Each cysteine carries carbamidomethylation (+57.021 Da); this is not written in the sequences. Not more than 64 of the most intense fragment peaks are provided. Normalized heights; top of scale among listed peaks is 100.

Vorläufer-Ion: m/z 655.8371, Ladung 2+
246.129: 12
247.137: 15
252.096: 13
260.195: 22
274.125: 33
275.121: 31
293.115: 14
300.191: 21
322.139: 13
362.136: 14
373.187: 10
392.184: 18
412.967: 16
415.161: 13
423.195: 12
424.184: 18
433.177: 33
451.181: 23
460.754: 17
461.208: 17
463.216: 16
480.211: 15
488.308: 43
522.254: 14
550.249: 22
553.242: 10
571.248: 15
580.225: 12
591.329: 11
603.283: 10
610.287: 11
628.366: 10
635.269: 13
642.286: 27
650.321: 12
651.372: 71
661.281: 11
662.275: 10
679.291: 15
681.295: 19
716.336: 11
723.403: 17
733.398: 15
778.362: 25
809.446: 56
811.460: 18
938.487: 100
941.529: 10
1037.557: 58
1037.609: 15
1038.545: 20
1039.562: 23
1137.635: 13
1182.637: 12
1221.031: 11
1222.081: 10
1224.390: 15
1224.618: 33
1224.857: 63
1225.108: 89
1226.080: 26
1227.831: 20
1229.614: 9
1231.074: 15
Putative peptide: [Carbamyl]-MVVESAYEVIK, 80%
Precursor neutral mass: 1309.660 Da
What each peak is: 260.195 = y2; 488.308 = y4; 651.372 = y5; 809.446 = y7; 938.487 = y8; 1037.557 = y9; 274.125 = b2; 373.187 = b3; 571.248 = b5-H2O; 642.286 = b6-H2O; 246.129 = a2; 322.139 = internal-SAY; 392.184 = internal-YEV; 451.181 = internal-ESAY; 463.216 = internal-AYEV

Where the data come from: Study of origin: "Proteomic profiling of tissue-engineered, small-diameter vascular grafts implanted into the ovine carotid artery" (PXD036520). The material is from Ovis aries. Protein digestion was performed with trypsin. Instrument for these spectra: timsTOF Pro.